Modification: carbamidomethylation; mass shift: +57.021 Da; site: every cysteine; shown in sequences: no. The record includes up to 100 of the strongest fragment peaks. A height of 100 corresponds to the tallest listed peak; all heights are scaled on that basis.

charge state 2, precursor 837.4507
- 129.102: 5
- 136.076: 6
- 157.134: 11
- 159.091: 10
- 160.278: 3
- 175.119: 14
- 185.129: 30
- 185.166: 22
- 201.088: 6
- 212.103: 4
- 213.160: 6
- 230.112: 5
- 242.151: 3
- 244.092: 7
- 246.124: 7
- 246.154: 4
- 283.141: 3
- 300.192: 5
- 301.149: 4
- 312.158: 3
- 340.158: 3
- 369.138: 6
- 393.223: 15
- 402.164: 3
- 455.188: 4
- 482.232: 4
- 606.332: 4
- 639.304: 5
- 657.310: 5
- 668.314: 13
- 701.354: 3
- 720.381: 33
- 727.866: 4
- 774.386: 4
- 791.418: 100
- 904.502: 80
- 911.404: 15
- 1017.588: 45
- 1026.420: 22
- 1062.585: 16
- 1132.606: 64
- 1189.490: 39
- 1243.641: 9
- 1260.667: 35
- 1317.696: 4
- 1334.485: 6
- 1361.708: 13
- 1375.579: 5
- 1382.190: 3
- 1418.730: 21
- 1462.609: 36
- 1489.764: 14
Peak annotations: 175.119 y1, 246.154 y2, 393.223 y3, 606.332 y5, 720.381 y6, 791.418 y7, 904.502 y8, 1017.588 y9, 1132.606 y10, 1260.667 y11, 1361.708 y12, 1418.730 y13, 1489.764 y14, 185.129 b2, 657.310 b7, 774.386 y7-17, 1243.641 y11-17, 701.354 y13-17^2, 639.304 b7-18, 157.134 a2, 212.103 int. TQ-18, 230.112 int. TQ, 244.092 int. QD, 301.149 int. AAGT, 402.164 int. GTQD
Interpretation: IAAGTQDLLANNVFAR [0.99]
Mods: none
Elemental formula: C73H120N22O23
Calculated monoisotopic mass: 1672.8897 Da
Precursor error: -1.7 ppm
Matched intensity: 67%
Bonds covered: 13 of 15
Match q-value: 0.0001
Measured neutral mass: 1672.887 Da
Order not shown by the fragments: I1-A2, N12-V13

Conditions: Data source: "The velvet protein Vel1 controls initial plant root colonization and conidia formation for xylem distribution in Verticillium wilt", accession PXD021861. The biological material was derived from Verticillium dahliae JR2. Conditions of this sample: strain: JR2; material: mycelium; medium: potato dextrose medium; time: 72 h growth; extract: GFP-Trap affinity pull-down. The protein sample was treated with trypsin for digestion. Measured on Q Exactive HF. Fragments with a clear isotope pattern were recalculated as singly charged ions.